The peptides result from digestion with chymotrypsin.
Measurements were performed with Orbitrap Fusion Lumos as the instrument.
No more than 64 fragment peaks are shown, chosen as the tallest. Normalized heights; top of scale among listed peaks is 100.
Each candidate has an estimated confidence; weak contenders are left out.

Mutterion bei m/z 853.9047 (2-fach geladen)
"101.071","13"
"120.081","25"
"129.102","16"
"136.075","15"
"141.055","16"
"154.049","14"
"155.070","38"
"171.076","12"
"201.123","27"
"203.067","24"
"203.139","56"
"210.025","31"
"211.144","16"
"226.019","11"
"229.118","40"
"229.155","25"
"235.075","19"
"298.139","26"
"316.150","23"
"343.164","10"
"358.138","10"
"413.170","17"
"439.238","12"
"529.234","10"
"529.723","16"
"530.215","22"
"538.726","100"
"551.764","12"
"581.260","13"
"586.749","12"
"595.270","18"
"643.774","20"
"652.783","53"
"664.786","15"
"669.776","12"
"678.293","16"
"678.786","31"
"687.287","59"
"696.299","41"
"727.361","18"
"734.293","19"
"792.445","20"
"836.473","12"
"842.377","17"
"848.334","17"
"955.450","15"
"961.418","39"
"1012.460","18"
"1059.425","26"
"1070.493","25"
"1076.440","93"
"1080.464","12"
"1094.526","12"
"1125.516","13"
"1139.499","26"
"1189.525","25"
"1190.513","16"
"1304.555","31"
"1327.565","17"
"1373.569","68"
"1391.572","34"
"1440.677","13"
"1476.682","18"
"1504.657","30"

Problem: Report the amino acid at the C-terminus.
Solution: A, that is, alanine.

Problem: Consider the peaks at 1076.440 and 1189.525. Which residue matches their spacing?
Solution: The step is 113.085; leucine or isoleucine (L/I) has residue mass 113.084 and matches it.

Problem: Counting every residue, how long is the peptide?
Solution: Its length is 15 residues.

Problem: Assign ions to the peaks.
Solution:
203.139	y2 +IA
235.075	b2 +SM(ox)
734.293	b6
848.334	b7 +N
961.418	b8 +L
1076.440	b9 +D
538.726	b9 2+
1189.525	b10 +L
595.270	b10 2+
1304.555	b11 +D
652.783	b11 2+
1391.572	b12 +S
696.299	b12 2+
1504.657	b13 +I
171.076	b2-CH4SO
1059.425	b9-NH3
529.723	b9-H2O 2+
530.215	b9-NH3 2+
586.749	b10-NH3 2+
643.774	b11-H2O 2+
1373.569	b12-H2O
687.287	b12-H2O 2+
1440.677	b13-CH4SO
1476.682	a13
201.123	int(SI)
203.067	int(DS)
229.118	int(LD)
298.139	int(LDS-H2O)
316.150	int(LDS)
343.164	int(NLD)

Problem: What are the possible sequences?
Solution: SM(ox)DNNRNLDLDSIIA
Reliability: very high
Close rivals: none close

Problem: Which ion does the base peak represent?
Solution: m/z 538.726 corresponds to b9 2+, i.e. the first 9 residues (SMDNNRNLD), charge 2+.

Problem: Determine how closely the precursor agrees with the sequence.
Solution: Against the calculated m/z of 853.9043, the error is +0.4 ppm.

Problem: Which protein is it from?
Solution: Keratin, type II cytoskeletal 73 (KRT73, Q86Y46), residues 290 to 304 (not unique: other genes encoding it, 7).